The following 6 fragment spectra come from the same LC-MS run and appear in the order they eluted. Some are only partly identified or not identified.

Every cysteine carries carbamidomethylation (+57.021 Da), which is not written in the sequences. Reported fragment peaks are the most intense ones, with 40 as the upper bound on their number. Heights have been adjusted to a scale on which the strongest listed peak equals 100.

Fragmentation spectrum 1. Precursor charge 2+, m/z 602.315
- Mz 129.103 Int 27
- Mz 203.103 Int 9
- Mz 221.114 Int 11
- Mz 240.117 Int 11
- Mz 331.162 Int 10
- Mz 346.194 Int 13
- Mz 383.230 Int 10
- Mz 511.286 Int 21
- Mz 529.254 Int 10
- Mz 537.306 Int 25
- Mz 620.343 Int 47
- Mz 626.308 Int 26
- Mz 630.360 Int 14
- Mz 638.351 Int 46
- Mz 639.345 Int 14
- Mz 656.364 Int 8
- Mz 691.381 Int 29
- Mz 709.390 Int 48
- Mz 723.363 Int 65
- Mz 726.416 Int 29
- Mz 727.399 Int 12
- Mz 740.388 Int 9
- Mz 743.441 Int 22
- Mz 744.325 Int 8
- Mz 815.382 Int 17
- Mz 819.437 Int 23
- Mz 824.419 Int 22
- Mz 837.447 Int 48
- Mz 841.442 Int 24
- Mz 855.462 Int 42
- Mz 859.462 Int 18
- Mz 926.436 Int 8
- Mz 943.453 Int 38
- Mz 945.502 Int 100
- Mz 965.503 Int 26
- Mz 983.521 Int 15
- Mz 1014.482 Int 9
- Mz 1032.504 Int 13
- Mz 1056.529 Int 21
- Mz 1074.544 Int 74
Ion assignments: [(221.114, "y2 +TT"), (859.462, "y8"), (656.364, "b6"), (727.399, "b7 +A"), (855.462, "b8 +Q"), (983.521, "b9 +Q"), (203.103, "y2-H2O"), (331.162, "y3-H2O"), (841.442, "y8-H2O"), (537.306, "b5-H2O"), (638.351, "b6-H2O"), (639.345, "b6-NH3"), (709.390, "b7-H2O"), (837.447, "b8-H2O"), (965.503, "b9-H2O"), (383.230, "int. PLTA")]
Suggested sequence: ESKPLTAQQTT (high, 99%)
Explained intensity: 36% | Backbone bonds with an ion: 5 of 10 | Termini: one end was not made by the enzyme | Order not shown by the fragments: E1-K3, P4-T6

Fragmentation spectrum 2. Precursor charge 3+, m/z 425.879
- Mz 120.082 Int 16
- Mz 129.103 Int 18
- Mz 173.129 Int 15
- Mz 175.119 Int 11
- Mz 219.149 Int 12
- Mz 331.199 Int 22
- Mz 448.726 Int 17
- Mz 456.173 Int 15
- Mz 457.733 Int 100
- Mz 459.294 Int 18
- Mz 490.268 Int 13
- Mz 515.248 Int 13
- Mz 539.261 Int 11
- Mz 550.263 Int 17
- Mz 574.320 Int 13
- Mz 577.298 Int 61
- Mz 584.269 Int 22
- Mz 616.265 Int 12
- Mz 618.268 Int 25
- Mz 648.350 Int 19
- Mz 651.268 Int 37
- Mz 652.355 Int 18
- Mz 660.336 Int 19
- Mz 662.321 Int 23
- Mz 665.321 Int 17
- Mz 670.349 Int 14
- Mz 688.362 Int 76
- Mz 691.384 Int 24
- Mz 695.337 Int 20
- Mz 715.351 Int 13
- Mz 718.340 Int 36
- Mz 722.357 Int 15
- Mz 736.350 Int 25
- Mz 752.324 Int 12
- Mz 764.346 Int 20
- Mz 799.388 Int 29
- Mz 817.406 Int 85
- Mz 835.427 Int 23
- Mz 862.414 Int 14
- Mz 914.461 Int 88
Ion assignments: [(331.199, "y3 +PSK"), (459.294, "y4 +K"), (574.320, "y5 +D"), (688.362, "y6 +N"), (817.406, "y7 +Q[+0.9840]"), (914.461, "y8 +P"), (457.733, "y8 2+"), (515.248, "y9 2+ +D"), (129.103, "y1-H2O"), (670.349, "y6-H2O"), (448.726, "y8-H2O 2+"), (219.149, "a2"), (456.173, "int. DPQ[+0.9840]N"), (584.269, "int. PQ[+0.9840]NDK"), (120.082, "Imm-F")]
Suggested sequence: VFDPQ[+0.9840]NDKPSK (high, 98%)
Explained intensity: 50% | Backbone bonds with an ion: 7 of 10 | Order not shown by the fragments: V1-F2, P9-K11

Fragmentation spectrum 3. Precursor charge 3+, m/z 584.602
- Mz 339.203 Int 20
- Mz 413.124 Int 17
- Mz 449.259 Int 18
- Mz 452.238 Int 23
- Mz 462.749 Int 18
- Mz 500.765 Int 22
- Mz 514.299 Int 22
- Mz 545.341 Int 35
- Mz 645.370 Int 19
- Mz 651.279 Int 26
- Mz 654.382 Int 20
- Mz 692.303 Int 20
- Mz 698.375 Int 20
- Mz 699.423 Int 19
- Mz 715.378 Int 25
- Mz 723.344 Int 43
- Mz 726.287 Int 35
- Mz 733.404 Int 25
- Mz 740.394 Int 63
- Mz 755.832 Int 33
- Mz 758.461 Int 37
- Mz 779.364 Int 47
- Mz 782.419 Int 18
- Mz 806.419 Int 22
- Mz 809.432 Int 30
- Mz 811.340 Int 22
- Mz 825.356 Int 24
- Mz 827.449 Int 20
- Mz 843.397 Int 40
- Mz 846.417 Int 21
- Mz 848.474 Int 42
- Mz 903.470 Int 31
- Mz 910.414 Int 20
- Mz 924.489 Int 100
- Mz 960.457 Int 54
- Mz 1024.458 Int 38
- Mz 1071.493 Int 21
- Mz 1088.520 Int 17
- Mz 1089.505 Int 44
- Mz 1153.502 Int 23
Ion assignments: [(651.279, "y5"), (910.414, "y7 +MK"), (1024.458, "y8 +N"), (1153.502, "y9 +Q[+0.9840]"), (755.832, "y12 2+ +DEI"), (715.378, "y6-CH4SO"), (846.417, "y7-CH4SO"), (960.457, "y8-CH4SO"), (1089.505, "y9-CH4SO")]
Suggested sequence: LQDEIQ[+0.9840]NMKEEM[+15.9949]AR (fairly high, 90%)
Explained intensity: 24% | Backbone bonds with an ion: 5 of 13 | Order not shown by the fragments: L1-Q2, D3-I5, M8-K9, E10-R14

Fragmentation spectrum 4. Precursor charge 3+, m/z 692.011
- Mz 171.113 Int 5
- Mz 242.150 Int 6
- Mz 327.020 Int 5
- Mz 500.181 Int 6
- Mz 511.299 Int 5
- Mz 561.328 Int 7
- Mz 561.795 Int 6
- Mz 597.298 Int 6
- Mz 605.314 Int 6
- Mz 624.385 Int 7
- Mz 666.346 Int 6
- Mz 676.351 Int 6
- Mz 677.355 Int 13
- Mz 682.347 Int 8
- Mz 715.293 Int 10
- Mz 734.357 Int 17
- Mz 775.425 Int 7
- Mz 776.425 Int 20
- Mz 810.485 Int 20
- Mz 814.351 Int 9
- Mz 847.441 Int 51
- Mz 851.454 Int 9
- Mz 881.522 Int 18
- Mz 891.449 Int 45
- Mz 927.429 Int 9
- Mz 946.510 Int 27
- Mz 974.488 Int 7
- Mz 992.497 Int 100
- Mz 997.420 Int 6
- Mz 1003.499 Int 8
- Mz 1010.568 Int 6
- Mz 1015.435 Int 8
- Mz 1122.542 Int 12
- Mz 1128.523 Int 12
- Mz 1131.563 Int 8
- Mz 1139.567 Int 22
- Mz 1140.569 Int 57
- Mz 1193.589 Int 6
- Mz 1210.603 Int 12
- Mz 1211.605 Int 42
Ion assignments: [(605.314, "y5"), (734.357, "y6 +E"), (847.441, "y7 +I"), (946.510, "y8 +V"), (715.293, "b6"), (814.351, "b7 +V"), (1015.435, "b9 +SN"), (1128.523, "b10 +L"), (997.420, "b9-H2O")]
Suggested sequence: VENQ[+0.9840]ENVSNLVIEDTELK (very low, 35%) / VENQEN[+0.9840]VSNLVIEDTELK (very low, 30%) / VEN[+0.9840]QENVSNLVIEDTELK (very low, 20%)
Positional isomers that this scan does not fully resolve.

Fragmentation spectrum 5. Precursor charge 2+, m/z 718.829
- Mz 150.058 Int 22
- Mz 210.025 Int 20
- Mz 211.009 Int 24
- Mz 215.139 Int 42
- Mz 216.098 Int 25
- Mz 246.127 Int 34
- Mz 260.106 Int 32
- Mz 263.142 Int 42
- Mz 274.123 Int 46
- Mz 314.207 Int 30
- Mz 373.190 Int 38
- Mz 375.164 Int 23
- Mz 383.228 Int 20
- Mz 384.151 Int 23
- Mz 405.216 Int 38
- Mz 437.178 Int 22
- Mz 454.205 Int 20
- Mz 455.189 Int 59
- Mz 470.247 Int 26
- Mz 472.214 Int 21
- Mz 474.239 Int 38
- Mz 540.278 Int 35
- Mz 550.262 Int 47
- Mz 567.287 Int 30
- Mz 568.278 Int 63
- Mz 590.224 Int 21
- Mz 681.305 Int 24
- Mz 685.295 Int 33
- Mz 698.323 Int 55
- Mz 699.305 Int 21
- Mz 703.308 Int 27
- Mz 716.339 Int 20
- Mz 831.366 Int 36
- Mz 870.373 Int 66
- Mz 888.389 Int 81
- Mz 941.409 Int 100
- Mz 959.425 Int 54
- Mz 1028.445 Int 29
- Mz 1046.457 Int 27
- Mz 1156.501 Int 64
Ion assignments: [(150.058, "y1 +M"), (263.142, "y2 +L"), (472.214, "b6"), (716.339, "b8 +LM"), (831.366, "b9 +D"), (888.389, "b10 +G"), (959.425, "b11 +A"), (1046.457, "b12 +S"), (373.190, "y3-H2O"), (703.308, "y7-H2O"), (384.151, "b5-NH3"), (454.205, "b6-H2O"), (455.189, "b6-NH3"), (567.287, "b7-H2O"), (568.278, "b7-NH3"), (698.323, "b8-H2O"), (870.373, "b10-H2O"), (941.409, "b11-H2O"), (1028.445, "b12-H2O"), (1156.501, "b13-H2O"), (216.098, "int. SQ")]
Suggested sequence: GTAGNALMDGASQLM (high, 99%)
Explained intensity: 61% | Backbone bonds with an ion: 8 of 14 | Termini: one end was not made by the enzyme | Order not shown by the fragments: G1-A6, L7-M8

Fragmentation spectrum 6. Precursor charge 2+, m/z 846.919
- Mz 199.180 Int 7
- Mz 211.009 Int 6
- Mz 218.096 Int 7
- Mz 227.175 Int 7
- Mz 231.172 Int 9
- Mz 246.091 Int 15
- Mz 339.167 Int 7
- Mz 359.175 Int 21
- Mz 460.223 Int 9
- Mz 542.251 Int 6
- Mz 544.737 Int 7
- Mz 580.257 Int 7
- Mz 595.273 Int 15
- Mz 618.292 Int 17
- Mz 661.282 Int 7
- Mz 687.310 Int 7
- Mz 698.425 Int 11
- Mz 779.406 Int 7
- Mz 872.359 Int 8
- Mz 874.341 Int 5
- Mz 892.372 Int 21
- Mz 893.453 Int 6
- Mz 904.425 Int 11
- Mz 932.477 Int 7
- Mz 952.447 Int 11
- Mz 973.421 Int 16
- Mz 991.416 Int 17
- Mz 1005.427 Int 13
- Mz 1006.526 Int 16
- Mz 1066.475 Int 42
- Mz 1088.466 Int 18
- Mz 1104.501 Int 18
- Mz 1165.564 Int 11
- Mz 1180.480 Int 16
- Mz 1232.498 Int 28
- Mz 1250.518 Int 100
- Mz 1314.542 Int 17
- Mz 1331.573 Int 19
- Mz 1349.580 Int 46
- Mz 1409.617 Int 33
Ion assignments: [(231.172, "y2 +IV"), (246.091, "b2 +NM"), (359.175, "b3 +I"), (460.223, "b4 +T"), (618.292, "b6 +GT"), (904.425, "b9 +SQA"), (1250.518, "b12 +DCA"), (1349.580, "b13 +V"), (687.310, "b7-H2O"), (1232.498, "b12-H2O"), (1331.573, "b13-H2O"), (218.096, "a2"), (199.180, "int. LI-CO"), (227.175, "int. LI")]
Suggested sequence: NMITGTSQADCAVLIV (high, 99%)
Explained intensity: 46% | Backbone bonds with an ion: 8 of 15 | Termini: one end was not made by the enzyme | Order not shown by the fragments: N1-M2, G5-T6, S7-A9, D10-A12, I15-V16

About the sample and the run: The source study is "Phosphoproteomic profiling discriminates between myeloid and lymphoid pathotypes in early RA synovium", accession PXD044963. Species of origin: Homo sapiens. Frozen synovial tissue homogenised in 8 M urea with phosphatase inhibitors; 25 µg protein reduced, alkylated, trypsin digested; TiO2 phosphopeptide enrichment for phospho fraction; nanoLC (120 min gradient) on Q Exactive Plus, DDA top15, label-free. Conditions of this sample: material: synovial tissue biopsy; clinical group: rheumatoid arthritis, lymphoid pathotype; treatment: none (treatment-naive); extract: total proteome. The digest was prepared with trypsin.